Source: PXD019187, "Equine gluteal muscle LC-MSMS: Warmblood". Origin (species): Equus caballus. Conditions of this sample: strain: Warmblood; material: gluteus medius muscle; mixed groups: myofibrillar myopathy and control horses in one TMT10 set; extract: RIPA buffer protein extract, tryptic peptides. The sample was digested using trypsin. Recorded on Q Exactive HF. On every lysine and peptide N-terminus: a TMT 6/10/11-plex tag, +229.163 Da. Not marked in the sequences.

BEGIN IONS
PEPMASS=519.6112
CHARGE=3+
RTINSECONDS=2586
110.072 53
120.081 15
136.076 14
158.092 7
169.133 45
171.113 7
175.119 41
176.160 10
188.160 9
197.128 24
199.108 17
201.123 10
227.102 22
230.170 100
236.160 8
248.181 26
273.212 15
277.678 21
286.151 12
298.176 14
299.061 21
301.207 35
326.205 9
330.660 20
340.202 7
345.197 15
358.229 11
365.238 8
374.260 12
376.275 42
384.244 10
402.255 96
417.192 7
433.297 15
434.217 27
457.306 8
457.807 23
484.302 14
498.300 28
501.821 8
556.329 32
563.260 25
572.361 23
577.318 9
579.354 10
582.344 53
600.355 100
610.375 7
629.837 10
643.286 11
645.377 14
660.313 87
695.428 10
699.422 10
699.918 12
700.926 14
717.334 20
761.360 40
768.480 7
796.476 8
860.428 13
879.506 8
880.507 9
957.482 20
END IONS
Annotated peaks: 158.092 (y1-NH3) | 169.133 (int. PV-CO) | 171.113 (int. TP-CO) | 175.119 (y1) | 197.128 (int. PV) | 199.108 (int. TP) | 201.123 (int. VT) | 227.102 (int. PE) | 230.170 (tag ion) | 273.212 (a1) | 286.151 (y2-NH3) | 298.176 (int. TPV) | 301.207 (b1) | 330.660 (y5²⁺) | 374.260 (a2) | 384.244 (b2-H2O) | 402.255 (b2) | 417.192 (y3-NH3) | 434.217 (y3) | 563.260 (y4) | 572.361 (a4) | 582.344 (b4-H2O) | 600.355 (b4) | 643.286 (y5-NH3) | 660.313 (y5) | 761.360 (y6) | 768.480 (a6) | 796.476 (b6) | 860.428 (y7) | 879.506 (b7-H2O) | 880.507 (b7-H2O iso1) | 957.482 (y8)
Suggested sequence: ATPTPVTPEMQR - 99%
Mods: only the fixed ones
Calculated mass: 1555.8231 Da
Share of listed intensity explained: 64%
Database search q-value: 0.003
Protein match: Nebulin (NEB, F6U1P4)
Position in protein: 7714-7725
Organism: Equus caballus
Precursor neutral mass: 1555.812 Da
Stretches of unproven order: P3-T4, M10-Q11